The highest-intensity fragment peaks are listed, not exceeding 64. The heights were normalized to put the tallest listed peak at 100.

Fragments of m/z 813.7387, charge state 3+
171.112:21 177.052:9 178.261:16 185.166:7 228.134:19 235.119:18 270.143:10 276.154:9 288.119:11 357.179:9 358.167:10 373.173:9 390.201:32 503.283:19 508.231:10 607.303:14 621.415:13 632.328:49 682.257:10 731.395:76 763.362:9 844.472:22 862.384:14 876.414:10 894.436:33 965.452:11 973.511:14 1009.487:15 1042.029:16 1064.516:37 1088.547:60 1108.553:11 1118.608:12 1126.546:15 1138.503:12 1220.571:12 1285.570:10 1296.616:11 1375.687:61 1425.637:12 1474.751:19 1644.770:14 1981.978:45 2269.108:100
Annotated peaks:
| m/z | ion |
|---|---|
| 2269.108 | y20 |
| 731.395 | y6 |
| 1375.687 | y12 |
| 1088.547 | y9 |
| 632.328 | y5 |
| 1981.978 | y17 |
| 1064.516 | b10 |
| 390.201 | y3 |
| 844.472 | y7 |
| 171.112 | b2 |
| 228.134 | b3 |
| 1474.751 | y13 |
| 503.283 | y4 |
| 1042.029 | y18 2+ |
| 1126.546 | y20-NH3 2+ |
| 607.303 | PC[+57.0215]HLV internal |
| 973.511 | y8 |
| 1220.571 | b12-H2O |
| 965.452 | b9 |
| 288.119 | GET internal |
| 508.231 | PC[+57.0215]HL internal |
| 276.154 | y2 |
| 373.173 | y3-NH3 |
| 357.179 | b4 |
Ranked matches: {"AVGETPC[+57.0215]HLVSSLDELVELNEK": "almost certain"}
Elemental formula: C104H171N27O38S | Theoretical neutral mass: 2438.1999 Da | Share of listed intensity explained: 73% | Backbone bonds with an ion: 14 of 21 | From protein: Exosome complex component 10 (Exosc10, P56960) | Position in protein: 282-303 | Protein's organism: Mus musculus | Order taken from the database: A1-V2, P6-L9, S11-L13, E21-K22

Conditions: The sample is from Mus musculus. Proteolysis was carried out with trypsin. Which instrument? Orbitrap Fusion Lumos. Charge deconvolution was applied to those fragments whose charge was readable.